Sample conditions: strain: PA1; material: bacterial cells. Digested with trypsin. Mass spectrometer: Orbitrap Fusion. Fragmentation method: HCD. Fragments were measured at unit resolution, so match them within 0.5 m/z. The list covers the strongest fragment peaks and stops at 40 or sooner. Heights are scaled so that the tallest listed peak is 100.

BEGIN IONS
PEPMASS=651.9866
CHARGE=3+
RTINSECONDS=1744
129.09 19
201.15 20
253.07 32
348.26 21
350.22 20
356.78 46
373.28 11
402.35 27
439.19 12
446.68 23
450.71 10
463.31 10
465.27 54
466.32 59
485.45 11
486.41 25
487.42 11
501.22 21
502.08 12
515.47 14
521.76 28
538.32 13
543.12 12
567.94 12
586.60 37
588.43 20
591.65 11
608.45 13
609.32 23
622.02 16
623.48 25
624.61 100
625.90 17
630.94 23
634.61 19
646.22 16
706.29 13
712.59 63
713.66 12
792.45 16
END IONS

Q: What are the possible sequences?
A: AERYGEPPAAEAPNQTPR, 0.99

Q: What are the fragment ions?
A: b2 = 201.15, y6²⁺ = 356.78, y3 = 373.28, b7²⁺ = 402.35, b8²⁺ = 450.71, b9²⁺ = 486.41, y4 = 501.22, b10²⁺ = 521.76, b11²⁺ = 586.60, b12²⁺ = 622.02, y12²⁺ = 624.61, precursor-H2O³⁺ = 646.22, b6 = 706.29, y6 = 712.59, y6 iso1 = 713.66

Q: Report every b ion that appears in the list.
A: b2, b6, b7, b8, b9, b10, b11 and b12.

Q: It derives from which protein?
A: L,D-transpeptidase (KEC54_01260, A0A1P8QLA1), residues 85 to 102.

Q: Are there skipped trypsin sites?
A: Uncut after R3; total 1.

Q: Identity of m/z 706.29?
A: Assignment for m/z 706.29: b6, i.e. the first 6 residues (AERYGE), charge 1+.